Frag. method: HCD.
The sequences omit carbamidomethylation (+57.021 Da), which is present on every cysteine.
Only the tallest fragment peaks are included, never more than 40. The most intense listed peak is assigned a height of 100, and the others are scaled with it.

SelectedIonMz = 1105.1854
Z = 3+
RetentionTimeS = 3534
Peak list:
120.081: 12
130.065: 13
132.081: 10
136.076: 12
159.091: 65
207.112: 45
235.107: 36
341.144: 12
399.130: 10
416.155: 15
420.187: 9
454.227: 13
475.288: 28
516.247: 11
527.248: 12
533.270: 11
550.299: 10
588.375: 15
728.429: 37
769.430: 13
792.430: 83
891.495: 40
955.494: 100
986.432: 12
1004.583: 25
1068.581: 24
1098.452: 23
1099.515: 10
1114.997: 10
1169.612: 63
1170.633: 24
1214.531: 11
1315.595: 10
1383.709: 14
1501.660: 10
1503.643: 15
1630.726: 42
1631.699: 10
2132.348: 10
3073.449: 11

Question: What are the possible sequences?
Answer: SFANISNDHIDTWEWNDVTLYGM[Oxidation]LNTLK, very high

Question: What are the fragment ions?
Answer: 475.288 y4, 588.375 y5, 792.430 y7, 955.494 y8, 1068.581 y9, 1169.612 y10, 1383.709 y12, 235.107 b2, 420.187 b4, 533.270 b5, 986.432 b9, 1099.515 b10, 1214.531 b11, 1315.595 b12, 1501.660 b13, 1630.726 b14, 728.429 y7-CH4SO, 891.495 y8-CH4SO, 1004.583 y9-CH4SO, 516.247 b5-NH3, 1114.997 b19-NH3²⁺, 207.112 a2, 416.155 int(WND), 120.081 Imm-F, 136.076 Imm-Y, 159.091 Imm-W

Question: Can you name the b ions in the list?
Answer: b2, b4, b5, b9, b10, b11, b12, b13 and b14.

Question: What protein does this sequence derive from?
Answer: Chitinase-3-like protein 1 (CHI3L1, P36222), residues 57 to 84.

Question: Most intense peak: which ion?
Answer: m/z 955.494 is labelled y8, which refers to the last 8 residues (YGMLNTLK), charge 1+.

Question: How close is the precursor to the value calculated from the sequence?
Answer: By calculation the m/z is 1105.1872, which means an error of -1.6 ppm.